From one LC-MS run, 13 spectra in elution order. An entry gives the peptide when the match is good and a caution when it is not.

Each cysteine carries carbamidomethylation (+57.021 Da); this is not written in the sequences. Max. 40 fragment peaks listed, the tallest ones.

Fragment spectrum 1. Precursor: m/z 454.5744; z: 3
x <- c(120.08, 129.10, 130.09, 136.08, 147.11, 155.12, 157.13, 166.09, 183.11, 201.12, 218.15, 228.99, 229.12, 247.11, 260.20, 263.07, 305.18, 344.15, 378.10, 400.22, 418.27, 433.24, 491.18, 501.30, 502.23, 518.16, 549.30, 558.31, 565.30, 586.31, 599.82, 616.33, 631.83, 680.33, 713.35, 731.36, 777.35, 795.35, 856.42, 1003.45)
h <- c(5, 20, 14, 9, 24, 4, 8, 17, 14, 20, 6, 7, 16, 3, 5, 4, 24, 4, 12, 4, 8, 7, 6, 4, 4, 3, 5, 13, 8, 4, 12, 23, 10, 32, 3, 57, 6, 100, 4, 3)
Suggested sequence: VM[+15.9949]EEVNREVLK
Match confidence: 99%
Lower-ranked matches: nothing close
Modified residues: oxidation on M2
Molecular formula: C57H100N16O20S
Precursor error: -0.5 ppm
Bonds covered: 5 of 10
Peak annotations:
- y1, 147.11
- y2, 260.20
- y9^2, 558.31
- y10^2, 631.83
- b2, 247.11
- b8, 1003.45
- b8^2, 502.23
- y1-H2O, 129.10
- y1-NH3, 130.09
- y9-H2O^2, 549.30
- y10-CH4SO^2, 599.82
- b2-CH4SO, 183.11
- parent-CH4SO^3, 433.24

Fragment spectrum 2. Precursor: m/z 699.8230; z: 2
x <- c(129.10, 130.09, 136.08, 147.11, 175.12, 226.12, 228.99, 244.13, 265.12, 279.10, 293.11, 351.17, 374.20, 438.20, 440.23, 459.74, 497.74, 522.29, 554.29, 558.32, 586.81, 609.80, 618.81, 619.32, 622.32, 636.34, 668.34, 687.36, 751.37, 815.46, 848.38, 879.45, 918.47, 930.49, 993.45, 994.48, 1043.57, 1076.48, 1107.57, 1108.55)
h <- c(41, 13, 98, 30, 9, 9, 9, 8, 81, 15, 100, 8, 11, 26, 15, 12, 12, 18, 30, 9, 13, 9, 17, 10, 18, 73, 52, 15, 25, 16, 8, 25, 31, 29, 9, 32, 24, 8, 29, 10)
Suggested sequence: YDMAPAMHVAHR
Match confidence: 90%
Lower-ranked matches: nothing close
Modified residues: none
Molecular formula: C60H91N19O16S2
Precursor error: -1.3 ppm
Bonds covered: 3 of 11
Peak annotations:
- y1, 175.12
- y8, 918.47
- y8^2, 459.74
- b2, 279.10
- imm(Y), 136.08

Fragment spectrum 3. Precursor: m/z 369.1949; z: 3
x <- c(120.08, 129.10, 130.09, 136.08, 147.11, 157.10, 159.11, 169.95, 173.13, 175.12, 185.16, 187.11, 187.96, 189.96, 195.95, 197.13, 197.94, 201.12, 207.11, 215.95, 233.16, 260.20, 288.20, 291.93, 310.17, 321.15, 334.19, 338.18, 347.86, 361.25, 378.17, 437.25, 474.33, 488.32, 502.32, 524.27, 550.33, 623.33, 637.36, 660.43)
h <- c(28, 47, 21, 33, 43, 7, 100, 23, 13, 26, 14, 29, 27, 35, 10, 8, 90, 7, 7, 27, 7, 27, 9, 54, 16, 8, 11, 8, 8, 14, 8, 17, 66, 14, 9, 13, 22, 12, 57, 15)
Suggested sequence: none found

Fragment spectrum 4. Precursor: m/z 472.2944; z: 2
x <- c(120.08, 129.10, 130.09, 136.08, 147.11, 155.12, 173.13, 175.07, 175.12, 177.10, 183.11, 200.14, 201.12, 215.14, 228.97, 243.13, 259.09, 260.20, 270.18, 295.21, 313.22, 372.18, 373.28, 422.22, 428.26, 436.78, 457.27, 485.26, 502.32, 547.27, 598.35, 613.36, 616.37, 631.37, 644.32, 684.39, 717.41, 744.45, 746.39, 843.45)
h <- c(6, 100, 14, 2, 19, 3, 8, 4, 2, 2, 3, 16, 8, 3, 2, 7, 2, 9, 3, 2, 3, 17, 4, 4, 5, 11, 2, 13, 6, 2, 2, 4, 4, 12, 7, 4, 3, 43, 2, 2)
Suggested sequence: EIAKELLK
Match confidence: 45%
Lower-ranked matches: EIAKEIIK - 45%
I/L variants: identical fragment masses.
Peak annotations (first sequence):
- y1, 147.11
- y2, 260.20
- y3, 373.28
- y4, 502.32
- b2, 243.13
- b6, 684.39
- y1-H2O, 129.10
- y1-NH3, 130.09
- a2, 215.14

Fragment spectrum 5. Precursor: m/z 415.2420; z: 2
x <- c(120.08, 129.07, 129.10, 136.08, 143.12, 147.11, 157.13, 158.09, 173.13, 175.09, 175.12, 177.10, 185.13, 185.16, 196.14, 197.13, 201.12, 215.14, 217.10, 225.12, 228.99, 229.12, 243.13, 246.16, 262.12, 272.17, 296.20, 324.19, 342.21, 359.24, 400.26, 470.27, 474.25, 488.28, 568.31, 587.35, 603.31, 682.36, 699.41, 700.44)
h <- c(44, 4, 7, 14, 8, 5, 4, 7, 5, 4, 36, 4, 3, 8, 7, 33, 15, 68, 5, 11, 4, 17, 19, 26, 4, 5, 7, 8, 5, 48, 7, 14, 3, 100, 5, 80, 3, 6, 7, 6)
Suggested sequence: ELVEIAR
Match confidence: 98%
Lower-ranked matches: nothing close
Modified residues: none
Molecular formula: C36H64N10O12
Precursor error: -1.3 ppm
Bonds covered: 6 of 6
Peak annotations:
- y1, 175.12
- y2, 246.16
- y3, 359.24
- y4, 488.28
- y5, 587.35
- y6, 700.44
- b2, 243.13
- y1-NH3, 158.09
- y4-H2O, 470.27
- b2-H2O, 225.12
- b3-H2O, 324.19
- a2, 215.14
- int. IA-CO, 157.13
- int. IA, 185.13
- int. VE-CO, 201.12
- int. VE, 229.12

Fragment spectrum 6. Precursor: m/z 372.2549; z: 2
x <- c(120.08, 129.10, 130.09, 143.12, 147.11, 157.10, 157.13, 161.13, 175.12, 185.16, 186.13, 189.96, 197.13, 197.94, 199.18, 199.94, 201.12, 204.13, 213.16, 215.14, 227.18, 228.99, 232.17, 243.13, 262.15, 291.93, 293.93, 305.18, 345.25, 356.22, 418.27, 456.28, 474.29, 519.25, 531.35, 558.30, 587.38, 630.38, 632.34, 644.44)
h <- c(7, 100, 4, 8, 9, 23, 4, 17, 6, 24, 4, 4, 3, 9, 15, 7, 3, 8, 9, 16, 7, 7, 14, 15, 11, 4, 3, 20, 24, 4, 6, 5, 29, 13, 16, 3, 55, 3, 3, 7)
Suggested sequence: VIIITGK
Match confidence: 75%
Lower-ranked matches: VLLITGK - 20%
I/L variants: identical fragment masses.
Peak annotations (first sequence):
- y1, 147.11
- y2, 204.13
- y3, 305.18
- y4, 418.27
- y5, 531.35
- y6, 644.44
- b2, 213.16
- y1-H2O, 129.10
- y1-NH3, 130.09
- y2-H2O, 186.13
- y4-NH3^2, 201.12
- a2, 185.16

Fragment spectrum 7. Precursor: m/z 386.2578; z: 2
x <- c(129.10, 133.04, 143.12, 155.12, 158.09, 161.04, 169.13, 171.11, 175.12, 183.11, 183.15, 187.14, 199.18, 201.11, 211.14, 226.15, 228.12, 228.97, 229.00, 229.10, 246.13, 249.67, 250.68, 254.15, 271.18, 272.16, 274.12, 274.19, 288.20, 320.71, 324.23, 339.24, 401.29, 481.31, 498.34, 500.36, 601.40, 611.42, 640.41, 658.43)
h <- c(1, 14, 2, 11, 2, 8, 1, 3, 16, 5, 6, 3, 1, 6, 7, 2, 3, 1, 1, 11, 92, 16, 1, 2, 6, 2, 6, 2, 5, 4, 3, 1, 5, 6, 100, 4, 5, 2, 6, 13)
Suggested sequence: LGTIVIR
Match confidence: 85%
Lower-ranked matches: nothing close
Modified residues: none
Molecular formula: C35H66N10O9
Precursor error: -0.5 ppm
Bonds covered: 5 of 6
Peak annotations:
- y1, 175.12
- y2, 288.20
- y4, 500.36
- y4^2, 250.68
- y5, 601.40
- y6, 658.43
- b2, 171.11
- b3, 272.16
- y1-NH3, 158.09
- y2-NH3, 271.18
- y6-H2O, 640.41
- y6-H2O^2, 320.71
- b3-H2O, 254.15
- a2, 143.12

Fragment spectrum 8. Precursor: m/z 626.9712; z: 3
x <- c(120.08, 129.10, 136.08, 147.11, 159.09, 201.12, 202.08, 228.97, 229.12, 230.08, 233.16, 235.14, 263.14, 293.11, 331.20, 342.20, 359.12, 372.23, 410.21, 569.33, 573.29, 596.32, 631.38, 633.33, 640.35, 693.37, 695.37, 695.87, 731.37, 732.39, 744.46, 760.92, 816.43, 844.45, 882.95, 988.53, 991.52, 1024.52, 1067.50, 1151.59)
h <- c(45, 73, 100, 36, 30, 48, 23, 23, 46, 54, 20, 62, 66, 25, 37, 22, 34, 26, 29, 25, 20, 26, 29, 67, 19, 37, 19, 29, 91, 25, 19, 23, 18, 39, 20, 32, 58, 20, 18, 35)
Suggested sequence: LMTHLPFCADPSHPAGK
Match confidence: 90%
Lower-ranked matches: nothing close
Modified residues: only the fixed ones
Molecular formula: C83H127N23O23S2
Precursor error: +0.1 ppm
Bonds covered: 4 of 16
Peak annotations:
- y1, 147.11
- y4, 372.23
- b5, 596.32
- b6, 693.37
- y1-H2O, 129.10
- imm(F), 120.08

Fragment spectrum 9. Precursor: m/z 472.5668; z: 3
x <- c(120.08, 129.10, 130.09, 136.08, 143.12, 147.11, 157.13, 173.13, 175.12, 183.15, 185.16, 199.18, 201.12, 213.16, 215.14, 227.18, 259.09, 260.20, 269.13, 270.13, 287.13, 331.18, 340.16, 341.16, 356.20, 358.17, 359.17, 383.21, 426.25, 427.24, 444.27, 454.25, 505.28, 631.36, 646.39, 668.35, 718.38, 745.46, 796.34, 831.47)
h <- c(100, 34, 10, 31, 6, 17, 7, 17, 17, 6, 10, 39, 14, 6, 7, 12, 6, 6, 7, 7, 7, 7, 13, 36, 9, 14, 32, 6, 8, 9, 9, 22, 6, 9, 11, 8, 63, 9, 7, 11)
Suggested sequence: FDEKEVFM[+15.9949]NIK
Match confidence: 65%
Lower-ranked matches: nothing close
Peak annotations:
- y1, 147.11
- y2, 260.20
- y5, 668.35
- y1-H2O, 129.10
- y1-NH3, 130.09
- imm(F), 120.08

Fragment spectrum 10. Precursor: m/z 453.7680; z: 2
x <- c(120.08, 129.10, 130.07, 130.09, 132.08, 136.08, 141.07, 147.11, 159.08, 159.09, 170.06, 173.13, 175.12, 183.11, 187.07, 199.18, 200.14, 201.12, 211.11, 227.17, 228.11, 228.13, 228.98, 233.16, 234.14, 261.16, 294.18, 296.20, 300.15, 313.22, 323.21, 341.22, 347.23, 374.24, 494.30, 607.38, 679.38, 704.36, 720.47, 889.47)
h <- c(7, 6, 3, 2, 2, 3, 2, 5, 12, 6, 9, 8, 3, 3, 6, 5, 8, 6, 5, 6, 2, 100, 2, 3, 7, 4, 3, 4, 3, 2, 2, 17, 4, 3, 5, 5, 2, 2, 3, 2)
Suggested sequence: EGILAYIK
Match confidence: 75%
Lower-ranked matches: nothing close
Peak annotations:
- y1, 147.11
- y4, 494.30
- y5, 607.38
- y6, 720.47
- b2, 187.07
- b3, 300.15
- y1-H2O, 129.10
- y1-NH3, 130.09
- a2, 159.08
- imm(Y), 136.08

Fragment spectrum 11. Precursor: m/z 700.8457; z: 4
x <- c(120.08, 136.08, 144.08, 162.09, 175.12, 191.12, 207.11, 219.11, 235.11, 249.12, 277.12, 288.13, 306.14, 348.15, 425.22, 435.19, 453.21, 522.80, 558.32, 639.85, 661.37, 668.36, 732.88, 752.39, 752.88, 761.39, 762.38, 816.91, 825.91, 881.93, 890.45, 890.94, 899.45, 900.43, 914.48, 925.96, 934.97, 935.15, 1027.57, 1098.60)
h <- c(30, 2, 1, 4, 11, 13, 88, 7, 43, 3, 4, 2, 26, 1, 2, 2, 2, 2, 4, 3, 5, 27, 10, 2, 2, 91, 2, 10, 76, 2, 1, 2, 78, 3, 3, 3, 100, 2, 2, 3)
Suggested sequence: unknown

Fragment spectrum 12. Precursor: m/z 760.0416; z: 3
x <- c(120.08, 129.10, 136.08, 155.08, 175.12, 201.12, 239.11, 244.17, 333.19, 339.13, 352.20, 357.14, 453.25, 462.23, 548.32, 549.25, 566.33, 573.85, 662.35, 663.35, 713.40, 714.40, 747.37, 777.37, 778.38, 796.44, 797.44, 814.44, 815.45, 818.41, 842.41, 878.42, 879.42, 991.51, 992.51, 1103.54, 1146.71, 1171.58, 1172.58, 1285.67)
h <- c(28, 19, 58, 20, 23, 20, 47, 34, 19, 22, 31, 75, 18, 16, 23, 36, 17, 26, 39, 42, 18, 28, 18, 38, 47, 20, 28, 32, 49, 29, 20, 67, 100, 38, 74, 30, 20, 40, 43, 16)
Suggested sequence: METNLPGVYAVGDIASVEGMPK
Match confidence: 60%
Lower-ranked matches: nothing close
Peak annotations:
- y2, 244.17
- y7, 747.37
- y8, 818.41
- y11, 1103.54
- b8, 842.41
- y1-H2O, 129.10
- imm(Y), 136.08

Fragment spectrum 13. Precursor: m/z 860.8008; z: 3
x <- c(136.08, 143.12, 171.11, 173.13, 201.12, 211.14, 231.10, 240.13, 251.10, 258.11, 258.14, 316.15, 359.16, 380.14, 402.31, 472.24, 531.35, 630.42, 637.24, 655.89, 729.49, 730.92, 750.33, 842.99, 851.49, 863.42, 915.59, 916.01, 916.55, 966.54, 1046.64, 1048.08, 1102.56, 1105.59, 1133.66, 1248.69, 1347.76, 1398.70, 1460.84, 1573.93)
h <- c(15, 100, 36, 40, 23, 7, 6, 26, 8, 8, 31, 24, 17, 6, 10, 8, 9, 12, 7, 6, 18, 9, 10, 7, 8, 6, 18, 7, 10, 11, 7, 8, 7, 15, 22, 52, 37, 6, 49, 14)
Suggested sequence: not identified

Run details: Sample conditions: organism: Metallosphaera javensis and Candidatus Micrarchaeota ARM-1; material: whole cells; treatment: co-culture with symbiont ARM-1. The protease used was trypsin. Instrument used: Orbitrap Exploris 480. Fragmentation used: HCD.